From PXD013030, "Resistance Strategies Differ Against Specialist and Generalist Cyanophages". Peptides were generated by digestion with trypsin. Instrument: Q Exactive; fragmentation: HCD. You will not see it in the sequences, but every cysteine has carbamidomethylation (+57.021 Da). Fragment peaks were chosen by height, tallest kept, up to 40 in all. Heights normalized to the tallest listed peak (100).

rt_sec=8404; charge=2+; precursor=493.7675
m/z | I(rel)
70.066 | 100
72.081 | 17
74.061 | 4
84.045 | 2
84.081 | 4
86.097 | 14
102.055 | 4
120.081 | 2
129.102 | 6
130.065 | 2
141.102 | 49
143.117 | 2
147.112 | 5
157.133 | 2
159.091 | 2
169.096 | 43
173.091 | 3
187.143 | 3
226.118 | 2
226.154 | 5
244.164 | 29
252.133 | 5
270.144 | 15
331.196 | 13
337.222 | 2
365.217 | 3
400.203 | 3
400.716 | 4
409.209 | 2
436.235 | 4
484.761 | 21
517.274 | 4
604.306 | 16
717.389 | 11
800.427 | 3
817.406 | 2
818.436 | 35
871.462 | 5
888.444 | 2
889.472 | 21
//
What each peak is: 147.112 [y1 +K] | 244.164 [y2 +P] | 331.196 [y3 +S] | 517.274 [y4 +W] | 717.389 [y6 +VT] | 818.436 [y7 +T] | 889.472 [y8 +A] | 169.096 [b2 +PA] | 270.144 [b3 +T] | 129.102 [y1-H2O] | 226.154 [y2-H2O] | 800.427 [y7-H2O] | 400.716 [y7-H2O^2] | 871.462 [y8-H2O] | 436.235 [y8-H2O^2] | 252.133 [b3-H2O] | 141.102 [a2] | 484.761 [parent-H2O^2] | 173.091 [int AT] | 70.066 [imm P] | 72.081 [imm V] | 74.061 [imm T] | 84.081 [imm K-NH3] | 159.091 [imm W]
Interpretation: PATVTWSPK - 0.99
Modifications: none
Precursor mass error: -2.9 ppm
Cleavages seen: 7 of 8
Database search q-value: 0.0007
Observed mass: 985.520 Da